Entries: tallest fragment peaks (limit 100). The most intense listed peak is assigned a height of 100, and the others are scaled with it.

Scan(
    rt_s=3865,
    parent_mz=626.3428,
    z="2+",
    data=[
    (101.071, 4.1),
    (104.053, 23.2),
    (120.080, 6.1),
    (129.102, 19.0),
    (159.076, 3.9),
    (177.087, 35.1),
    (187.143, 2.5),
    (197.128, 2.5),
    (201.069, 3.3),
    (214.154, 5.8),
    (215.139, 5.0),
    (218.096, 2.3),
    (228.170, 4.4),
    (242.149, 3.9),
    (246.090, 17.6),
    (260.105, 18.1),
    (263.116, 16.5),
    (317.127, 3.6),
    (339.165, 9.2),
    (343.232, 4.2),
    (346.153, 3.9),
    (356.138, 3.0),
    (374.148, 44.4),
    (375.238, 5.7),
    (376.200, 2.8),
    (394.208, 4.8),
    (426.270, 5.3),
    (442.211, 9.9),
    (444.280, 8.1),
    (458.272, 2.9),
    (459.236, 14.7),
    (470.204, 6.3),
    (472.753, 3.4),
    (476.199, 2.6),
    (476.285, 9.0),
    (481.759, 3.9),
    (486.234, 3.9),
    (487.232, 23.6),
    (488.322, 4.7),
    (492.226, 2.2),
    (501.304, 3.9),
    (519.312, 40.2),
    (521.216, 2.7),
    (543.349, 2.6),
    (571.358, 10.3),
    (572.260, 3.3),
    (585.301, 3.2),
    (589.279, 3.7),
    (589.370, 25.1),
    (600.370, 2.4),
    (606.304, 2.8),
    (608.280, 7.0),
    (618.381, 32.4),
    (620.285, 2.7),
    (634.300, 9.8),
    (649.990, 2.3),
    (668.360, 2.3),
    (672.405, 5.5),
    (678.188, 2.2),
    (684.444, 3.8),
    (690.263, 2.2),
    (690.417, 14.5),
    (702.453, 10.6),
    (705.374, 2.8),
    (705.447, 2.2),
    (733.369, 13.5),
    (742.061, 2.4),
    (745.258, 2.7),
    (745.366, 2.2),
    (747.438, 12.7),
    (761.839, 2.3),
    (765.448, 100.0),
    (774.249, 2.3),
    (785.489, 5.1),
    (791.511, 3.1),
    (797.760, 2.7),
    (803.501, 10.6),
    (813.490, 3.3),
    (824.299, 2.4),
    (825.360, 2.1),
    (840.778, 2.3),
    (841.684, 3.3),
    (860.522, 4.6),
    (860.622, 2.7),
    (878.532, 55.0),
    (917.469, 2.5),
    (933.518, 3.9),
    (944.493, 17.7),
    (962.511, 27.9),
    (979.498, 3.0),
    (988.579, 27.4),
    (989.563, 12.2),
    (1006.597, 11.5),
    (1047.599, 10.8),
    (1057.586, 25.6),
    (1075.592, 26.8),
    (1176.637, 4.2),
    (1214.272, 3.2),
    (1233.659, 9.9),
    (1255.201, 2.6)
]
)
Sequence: GGMQIFVKTLTG
Confidence: 99%
Elemental formula: C56H94N14O16S
Precursor mass error: +1.4 ppm
Intensity explained: 73%
Bonds covered: 8 of 11
What each peak is:
177.087 y2
519.312 y5
618.381 y6
765.448 y7
878.532 y8
1006.597 y9
246.090 b3
374.148 b4
487.232 b5
634.300 b6
733.369 b7
962.511 b9
481.759 b9 2+
1075.592 b10
1176.637 b11
159.076 y2-H2O
501.304 y5-H2O
600.370 y6-H2O
747.438 y7-H2O
860.522 y8-H2O
988.579 y9-H2O
989.563 y9-NH3
356.138 b4-H2O
470.204 b5-NH3
944.493 b9-H2O
472.753 b9-H2O 2+
1057.586 b10-H2O
218.096 a3
346.153 a4
459.236 a5
606.304 a6
705.374 a7
1047.599 a10
187.143 internal TL-CO
197.128 internal TL-H2O
214.154 internal QI-CO
215.139 internal TL
228.170 internal VK
242.149 internal QI
260.105 internal MQ
317.127 internal GMQ
343.232 internal KTL
375.238 internal FVK
444.280 internal KTLT
476.285 internal FVKT
488.322 internal IFVK
101.071 immonium Q
104.053 immonium M
120.080 immonium F

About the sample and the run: Species of origin: Bos taurus. Protease digestion: not performed.